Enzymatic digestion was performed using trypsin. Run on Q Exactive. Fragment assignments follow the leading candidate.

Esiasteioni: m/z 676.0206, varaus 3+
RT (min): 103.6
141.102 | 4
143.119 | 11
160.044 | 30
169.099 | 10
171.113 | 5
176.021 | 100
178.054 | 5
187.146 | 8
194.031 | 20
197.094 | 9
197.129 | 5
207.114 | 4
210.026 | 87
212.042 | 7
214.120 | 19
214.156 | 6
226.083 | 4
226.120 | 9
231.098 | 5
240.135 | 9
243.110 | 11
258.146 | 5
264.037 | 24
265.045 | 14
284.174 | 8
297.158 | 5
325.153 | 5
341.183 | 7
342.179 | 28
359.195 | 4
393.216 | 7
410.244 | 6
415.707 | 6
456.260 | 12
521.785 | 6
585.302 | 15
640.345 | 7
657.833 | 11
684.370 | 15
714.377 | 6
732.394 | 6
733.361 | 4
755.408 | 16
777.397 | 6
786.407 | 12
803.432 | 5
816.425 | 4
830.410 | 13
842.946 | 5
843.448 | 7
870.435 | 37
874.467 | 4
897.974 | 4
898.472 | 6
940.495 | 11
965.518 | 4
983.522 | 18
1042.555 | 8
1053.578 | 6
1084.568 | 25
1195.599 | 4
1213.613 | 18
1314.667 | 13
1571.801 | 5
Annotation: 197.094 is b2-17, 214.120 is b2, 240.135 is int(IGS-18), 258.146 is int(IGS), 284.174 is y2, 325.153 is b3-17, 342.179 is b3, 359.195 is int(GSLT), 456.260 is y4, 585.302 is y5, 657.833 is y12^2, 684.370 is y6, 714.377 is y13^2, 755.408 is y7, 777.397 is y15-18^2, 786.407 is y15^2, 842.946 is y16^2, 843.448 is y16^2+i, 870.435 is y8, 897.974 is y17-18^2, 898.472 is y17-18^2+i, 965.518 is y9-18, 983.522 is y9, 1084.568 is y10, 1195.599 is y11-18, 1213.613 is y11, 1314.667 is y12, 1571.801 is y15
Sequence: VNQIGSLTETLDAVETAHK
Estimated probability: 99%
Not ruled out: none
Modified residues: none
Molecular formula: C86H144N24O32
Monoisotopic mass: 2025.0378 Da
Mass error: +1.0 ppm
Backbone bonds with an ion: 14 of 18
Measured neutral mass: 2025.040 Da
Stretches of unproven order: V1-N2, G5-S6, T16-A17, H18-K19